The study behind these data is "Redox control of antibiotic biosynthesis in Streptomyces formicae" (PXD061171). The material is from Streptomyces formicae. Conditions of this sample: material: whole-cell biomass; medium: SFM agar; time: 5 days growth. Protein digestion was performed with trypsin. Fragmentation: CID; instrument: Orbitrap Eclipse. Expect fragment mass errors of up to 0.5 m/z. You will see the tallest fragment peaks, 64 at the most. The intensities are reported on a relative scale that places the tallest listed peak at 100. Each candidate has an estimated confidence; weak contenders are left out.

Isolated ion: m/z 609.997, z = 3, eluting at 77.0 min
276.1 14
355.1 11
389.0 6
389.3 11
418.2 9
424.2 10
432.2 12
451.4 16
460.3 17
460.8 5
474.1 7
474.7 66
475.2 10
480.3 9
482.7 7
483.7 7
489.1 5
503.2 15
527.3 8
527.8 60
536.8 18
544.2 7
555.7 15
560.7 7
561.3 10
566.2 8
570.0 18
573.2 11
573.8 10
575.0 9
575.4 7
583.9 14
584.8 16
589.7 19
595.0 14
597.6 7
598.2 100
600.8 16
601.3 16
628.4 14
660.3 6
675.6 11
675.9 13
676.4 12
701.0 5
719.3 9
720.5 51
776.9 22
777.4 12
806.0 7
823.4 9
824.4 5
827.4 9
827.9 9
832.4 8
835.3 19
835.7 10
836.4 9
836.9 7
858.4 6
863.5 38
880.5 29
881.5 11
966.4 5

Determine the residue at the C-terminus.
R, that is, arginine.

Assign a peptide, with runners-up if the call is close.
(+304.21)-DASAADIGYSLALTR 0.99

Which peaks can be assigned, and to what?
276.1 (y2 +TR), 389.3 (y3 +L), 460.3 (y4 +A), 573.2 (y5 +L), 823.4 (y7 +YS), 880.5 (y8 +G), 835.3 (b6), 474.7 (b7^2 +I), 503.2 (b8^2 +G), 584.8 (b9^2 +Y), 628.4 (b10^2 +S), 720.5 (b12^2 +LA), 776.9 (b13^2 +L), 827.4 (b14^2 +T), 863.5 (y8-NH3), 675.9 (b11-H2O^2), 824.4 (y7 M+1), 881.5 (y8 M+1)

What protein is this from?
Malonyl CoA-acyl carrier protein transacylase (KY5_7338, A0A291QLG2), residues 517 to 531.

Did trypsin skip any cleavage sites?
No missed sites.